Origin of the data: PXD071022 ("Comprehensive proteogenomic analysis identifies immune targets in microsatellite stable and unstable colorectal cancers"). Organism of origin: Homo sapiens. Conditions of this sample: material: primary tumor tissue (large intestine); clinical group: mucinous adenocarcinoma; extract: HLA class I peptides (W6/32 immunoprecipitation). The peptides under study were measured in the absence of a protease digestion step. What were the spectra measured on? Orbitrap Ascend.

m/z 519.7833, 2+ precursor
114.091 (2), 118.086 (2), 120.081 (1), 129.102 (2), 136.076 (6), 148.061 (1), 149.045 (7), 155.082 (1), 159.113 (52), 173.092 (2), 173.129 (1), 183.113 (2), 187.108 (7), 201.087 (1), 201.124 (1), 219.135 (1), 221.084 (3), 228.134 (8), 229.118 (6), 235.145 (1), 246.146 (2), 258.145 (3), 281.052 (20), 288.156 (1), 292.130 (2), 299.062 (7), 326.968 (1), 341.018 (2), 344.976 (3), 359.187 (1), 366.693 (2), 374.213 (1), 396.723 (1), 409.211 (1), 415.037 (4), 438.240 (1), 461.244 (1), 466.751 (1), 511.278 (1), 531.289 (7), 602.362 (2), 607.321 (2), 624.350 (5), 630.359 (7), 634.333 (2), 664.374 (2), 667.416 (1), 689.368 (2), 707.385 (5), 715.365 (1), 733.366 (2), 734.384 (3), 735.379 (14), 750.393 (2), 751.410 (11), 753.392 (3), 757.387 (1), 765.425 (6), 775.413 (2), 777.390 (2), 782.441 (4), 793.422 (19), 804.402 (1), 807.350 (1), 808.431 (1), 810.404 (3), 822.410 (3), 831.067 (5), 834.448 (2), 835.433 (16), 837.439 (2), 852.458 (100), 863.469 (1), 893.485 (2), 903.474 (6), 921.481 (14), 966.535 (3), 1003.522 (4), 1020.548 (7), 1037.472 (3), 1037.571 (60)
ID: SVTSRVYQV - 0.99
Chemical formula: C45H75N13O15
Calculated monoisotopic mass: 1037.5506 Da
Precursor mass error: +1.4 ppm
From protein: Desmin (DES, P17661)
Organism: Homo sapiens
Order not shown by the fragments: S1-V2
Annotation: y1 = 118.086; y2 = 246.146; y3 = 409.211; y5 = 664.374; y6 = 751.410; y7 = 852.458; b2 = 187.108; b3 = 288.156; b5 = 531.289; b6 = 630.359; b7 = 793.422; b8 = 921.481; b8++ = 461.244; y2-H2O = 228.134; y2-NH3 = 229.118; y6-NH3 = 734.384; y7-H2O = 834.448; y7-NH3 = 835.433; b7-H2O = 775.413; b8-H2O = 903.474; a2 = 159.113; a6 = 602.362; a7 = 765.425; a8 = 893.485; int VT-CO = 173.129; int VT-H2O = 183.113; int VT = 201.124; int YQ = 292.130; imm Y = 136.076